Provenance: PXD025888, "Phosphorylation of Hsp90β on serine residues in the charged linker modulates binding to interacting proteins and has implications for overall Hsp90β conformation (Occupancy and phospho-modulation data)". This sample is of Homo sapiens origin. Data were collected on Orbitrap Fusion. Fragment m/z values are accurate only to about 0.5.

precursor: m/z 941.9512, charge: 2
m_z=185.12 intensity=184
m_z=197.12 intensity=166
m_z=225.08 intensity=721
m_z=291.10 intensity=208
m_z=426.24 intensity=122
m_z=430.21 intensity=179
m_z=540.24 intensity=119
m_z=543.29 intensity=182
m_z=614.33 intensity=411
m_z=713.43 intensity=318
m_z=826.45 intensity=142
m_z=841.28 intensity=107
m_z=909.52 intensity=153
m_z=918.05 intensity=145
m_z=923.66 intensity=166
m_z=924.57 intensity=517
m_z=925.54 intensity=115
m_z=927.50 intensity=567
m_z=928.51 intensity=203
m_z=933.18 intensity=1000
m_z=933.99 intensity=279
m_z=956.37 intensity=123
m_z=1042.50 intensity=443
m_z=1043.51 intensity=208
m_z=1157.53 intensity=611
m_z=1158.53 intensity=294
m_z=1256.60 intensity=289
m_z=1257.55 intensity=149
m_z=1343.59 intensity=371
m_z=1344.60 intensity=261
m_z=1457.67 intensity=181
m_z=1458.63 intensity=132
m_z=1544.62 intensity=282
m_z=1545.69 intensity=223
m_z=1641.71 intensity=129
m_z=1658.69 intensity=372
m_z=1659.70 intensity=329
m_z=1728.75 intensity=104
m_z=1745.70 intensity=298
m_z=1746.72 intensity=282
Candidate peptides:
#1 HSNSNSVDDTIVALNMR[+10.0083] [very strong]
PTMs: a heavy SILAC label on R17
Intensity explained: 87%
Bonds covered: 15 of 16
Protein's organism: Homo sapiens
Order taken from the database: N15-M16
Ion assignments: 185.12 y1, 197.12 a2, 225.08 b2, 426.24 b4, 430.21 y3, 540.24 b5, 543.29 y4, 614.33 y5, 713.43 y6, 826.45 y7, 841.28 b8, 909.52 y8-H2O, 927.50 y8, 928.51 y8 13C, 933.18 p-H2O++, 956.37 b9, 1042.50 y9, 1043.51 y9 13C, 1157.53 y10, 1158.53 y10 13C, 1256.60 y11, 1257.55 y11 13C, 1343.59 y12, 1344.60 y12 13C, 1457.67 y13, 1458.63 y13 13C, 1544.62 y14, 1545.69 y14 13C, 1641.71 y15-NH3, 1658.69 y15, 1659.70 y15 13C, 1728.75 y16-NH3, 1745.70 y16, 1746.72 y16 13C